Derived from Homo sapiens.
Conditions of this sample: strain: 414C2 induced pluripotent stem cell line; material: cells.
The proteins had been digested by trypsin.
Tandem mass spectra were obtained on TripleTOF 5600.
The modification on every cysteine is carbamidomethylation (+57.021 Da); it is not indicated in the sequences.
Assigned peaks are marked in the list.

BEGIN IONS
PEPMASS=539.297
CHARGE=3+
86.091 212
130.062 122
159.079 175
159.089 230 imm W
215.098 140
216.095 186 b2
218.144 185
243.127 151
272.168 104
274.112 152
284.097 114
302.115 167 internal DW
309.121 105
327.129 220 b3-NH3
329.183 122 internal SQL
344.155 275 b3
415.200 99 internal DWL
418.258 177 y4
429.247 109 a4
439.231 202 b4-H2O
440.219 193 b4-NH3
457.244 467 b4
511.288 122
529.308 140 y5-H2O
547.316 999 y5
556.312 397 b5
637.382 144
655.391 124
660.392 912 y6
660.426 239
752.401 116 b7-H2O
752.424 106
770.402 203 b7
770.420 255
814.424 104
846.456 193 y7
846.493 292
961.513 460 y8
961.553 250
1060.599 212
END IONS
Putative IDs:
1. QSQLVVDWLESIAK (99%)
Matched intensity: 64%
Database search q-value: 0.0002
Protein match: Nuclear pore complex protein Nup107 (NUP107, P57740)
Location: 265-278
Species: Homo sapiens
Precursor neutral mass: 1614.869 Da